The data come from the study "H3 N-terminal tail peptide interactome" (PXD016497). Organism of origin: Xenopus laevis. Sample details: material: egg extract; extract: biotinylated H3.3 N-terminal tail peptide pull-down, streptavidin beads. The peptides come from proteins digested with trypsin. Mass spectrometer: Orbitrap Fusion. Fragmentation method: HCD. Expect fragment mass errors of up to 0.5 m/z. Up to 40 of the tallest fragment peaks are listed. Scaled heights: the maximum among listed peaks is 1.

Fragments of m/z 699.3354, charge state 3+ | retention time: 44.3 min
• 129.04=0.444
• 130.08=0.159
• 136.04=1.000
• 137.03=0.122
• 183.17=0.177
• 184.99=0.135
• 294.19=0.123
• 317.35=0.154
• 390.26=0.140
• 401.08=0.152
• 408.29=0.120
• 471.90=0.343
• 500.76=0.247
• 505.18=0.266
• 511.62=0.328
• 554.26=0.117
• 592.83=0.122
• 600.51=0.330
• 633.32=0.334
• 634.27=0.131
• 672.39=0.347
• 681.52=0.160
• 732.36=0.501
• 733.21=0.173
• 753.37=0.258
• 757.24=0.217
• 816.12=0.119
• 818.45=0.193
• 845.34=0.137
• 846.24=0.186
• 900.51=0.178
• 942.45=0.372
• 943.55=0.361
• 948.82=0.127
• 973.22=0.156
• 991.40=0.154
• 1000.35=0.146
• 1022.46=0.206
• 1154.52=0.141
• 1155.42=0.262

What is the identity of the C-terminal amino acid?
R, arginine.

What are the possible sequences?
EAMDHPYFYPIVKDQSR
Estimated probability: 0.99
Runners-up: -

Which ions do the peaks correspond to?
136.04 imm(Y), 317.35 y5^2, 390.26 y3, 471.90 y8^2, 505.18 y4, 633.32 y5, 634.27 y5 M+1, 732.36 y6, 733.21 y6 M+1, 757.24 y12^2, 942.45 y8, 948.82 y15^2, 991.40 b8, 1154.52 b9